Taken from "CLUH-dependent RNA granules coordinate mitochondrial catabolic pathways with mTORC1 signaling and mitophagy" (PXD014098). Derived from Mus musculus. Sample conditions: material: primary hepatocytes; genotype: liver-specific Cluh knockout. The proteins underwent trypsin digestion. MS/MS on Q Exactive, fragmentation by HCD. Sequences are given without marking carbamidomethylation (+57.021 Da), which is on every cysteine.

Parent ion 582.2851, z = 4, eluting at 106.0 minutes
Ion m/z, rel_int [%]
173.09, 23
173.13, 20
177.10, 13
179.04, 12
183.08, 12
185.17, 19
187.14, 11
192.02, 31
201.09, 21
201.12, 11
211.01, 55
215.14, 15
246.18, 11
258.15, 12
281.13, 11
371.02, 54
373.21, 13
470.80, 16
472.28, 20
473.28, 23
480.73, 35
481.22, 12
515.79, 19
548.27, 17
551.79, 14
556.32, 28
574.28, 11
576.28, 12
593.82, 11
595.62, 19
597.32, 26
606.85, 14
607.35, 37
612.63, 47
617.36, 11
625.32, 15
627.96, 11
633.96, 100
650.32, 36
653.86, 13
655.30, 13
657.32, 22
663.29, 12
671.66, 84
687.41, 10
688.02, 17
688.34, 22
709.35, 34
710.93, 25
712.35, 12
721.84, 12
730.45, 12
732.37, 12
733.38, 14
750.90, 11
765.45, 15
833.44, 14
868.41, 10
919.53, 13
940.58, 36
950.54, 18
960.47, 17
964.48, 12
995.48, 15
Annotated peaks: a2 = 173.09, b2-H2O = 183.08, b2 = 201.09, y2-H2O = 258.15, y10++ = 548.27, y16+++ = 595.62, y12-CH4SO++ = 625.32, y17+++ = 633.96, y12++ = 657.32, y18+++ = 671.66, y19+++ = 709.35, y13++ = 721.84, b16++ = 868.41, b9-H2O = 995.48
Suggested sequence: EALIDRGEEFAGRGSFPM[Oxidation]AEK [0.90]
Mods: oxidation on M18; Formula: C100H156N28O34S; Calculated monoisotopic mass: 2325.1059 Da; Cleavages seen: 8 of 20; From protein: Cytochrome P450 2C29 (Cyp2c29, Q64458); Order taken from the database: E1-A2, R6-E8, F10-A11, G12-F16, P17-K21